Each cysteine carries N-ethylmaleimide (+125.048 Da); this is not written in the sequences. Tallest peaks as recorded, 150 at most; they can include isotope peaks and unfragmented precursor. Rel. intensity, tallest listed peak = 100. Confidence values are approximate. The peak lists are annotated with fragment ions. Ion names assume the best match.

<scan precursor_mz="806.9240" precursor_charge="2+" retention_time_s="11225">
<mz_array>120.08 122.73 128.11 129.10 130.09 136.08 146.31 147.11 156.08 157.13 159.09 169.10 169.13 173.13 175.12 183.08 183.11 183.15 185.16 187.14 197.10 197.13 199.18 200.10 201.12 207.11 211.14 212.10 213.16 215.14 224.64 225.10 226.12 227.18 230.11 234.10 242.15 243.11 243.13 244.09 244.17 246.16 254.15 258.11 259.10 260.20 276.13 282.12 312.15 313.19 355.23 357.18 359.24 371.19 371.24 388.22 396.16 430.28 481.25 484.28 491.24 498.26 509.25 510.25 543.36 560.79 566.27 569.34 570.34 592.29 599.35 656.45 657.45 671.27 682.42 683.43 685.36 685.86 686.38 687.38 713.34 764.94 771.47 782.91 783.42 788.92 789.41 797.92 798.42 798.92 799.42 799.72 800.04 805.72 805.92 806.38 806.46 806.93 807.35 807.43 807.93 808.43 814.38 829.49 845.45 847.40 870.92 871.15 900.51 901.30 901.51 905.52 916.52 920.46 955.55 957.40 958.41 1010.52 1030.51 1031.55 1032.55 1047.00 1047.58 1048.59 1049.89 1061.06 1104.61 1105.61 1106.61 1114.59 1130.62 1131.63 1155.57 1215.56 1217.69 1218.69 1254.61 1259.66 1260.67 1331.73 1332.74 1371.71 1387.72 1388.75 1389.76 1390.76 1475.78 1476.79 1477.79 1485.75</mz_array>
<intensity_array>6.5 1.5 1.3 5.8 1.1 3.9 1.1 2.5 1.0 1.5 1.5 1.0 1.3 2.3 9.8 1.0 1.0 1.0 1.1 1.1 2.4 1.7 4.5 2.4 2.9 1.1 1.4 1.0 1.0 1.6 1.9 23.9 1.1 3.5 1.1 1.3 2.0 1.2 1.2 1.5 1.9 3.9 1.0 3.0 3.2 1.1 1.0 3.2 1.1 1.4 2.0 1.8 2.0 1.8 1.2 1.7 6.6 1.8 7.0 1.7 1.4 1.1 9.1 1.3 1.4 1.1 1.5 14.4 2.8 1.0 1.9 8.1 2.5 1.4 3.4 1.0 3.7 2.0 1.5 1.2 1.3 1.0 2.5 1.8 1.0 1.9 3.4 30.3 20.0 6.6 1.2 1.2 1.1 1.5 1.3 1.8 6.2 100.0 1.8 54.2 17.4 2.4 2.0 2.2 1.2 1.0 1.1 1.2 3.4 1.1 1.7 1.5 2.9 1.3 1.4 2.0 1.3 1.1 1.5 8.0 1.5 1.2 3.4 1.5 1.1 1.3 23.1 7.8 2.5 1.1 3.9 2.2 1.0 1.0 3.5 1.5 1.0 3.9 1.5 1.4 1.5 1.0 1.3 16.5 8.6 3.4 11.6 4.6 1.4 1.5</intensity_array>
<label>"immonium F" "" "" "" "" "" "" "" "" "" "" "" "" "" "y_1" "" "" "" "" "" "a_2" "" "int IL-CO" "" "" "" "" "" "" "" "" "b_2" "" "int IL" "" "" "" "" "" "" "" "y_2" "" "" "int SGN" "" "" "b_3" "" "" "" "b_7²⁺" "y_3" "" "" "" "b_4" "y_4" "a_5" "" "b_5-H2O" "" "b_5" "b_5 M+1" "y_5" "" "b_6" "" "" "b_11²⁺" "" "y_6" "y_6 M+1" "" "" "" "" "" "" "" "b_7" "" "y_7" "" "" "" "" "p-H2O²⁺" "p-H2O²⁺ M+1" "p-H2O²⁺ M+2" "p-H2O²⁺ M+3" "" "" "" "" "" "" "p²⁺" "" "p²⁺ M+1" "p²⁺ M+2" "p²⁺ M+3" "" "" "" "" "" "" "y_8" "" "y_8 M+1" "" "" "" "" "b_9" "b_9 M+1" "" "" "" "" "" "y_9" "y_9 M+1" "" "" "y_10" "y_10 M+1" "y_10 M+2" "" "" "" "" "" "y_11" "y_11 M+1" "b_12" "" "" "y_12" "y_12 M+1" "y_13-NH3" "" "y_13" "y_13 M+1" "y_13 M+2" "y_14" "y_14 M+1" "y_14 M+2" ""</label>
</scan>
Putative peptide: HSGNIGFEDILAIAR
P(correct): 0.99
PTMs: none | Formula: C71H113N21O22 | Theoretical neutral mass: 1611.8369 Da | Explained intensity: 71% | Source protein: Large ribosomal subunit protein uL11 (RpL12, Q4V5X9) | Protein positions: 242-256 | Order not shown by the fragments: none

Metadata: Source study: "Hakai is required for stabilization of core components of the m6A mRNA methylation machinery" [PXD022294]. The sample material stems from Drosophila melanogaster. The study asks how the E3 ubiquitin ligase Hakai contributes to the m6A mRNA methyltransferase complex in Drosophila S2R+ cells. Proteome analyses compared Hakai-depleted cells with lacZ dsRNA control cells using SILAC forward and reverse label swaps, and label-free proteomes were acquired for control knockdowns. Sample details: strain: S2R+; material: cells; genotype: control knockdown (lacZ dsRNA). The protease here was trypsin. How were the spectra acquired? On Q Exactive Plus, using HCD.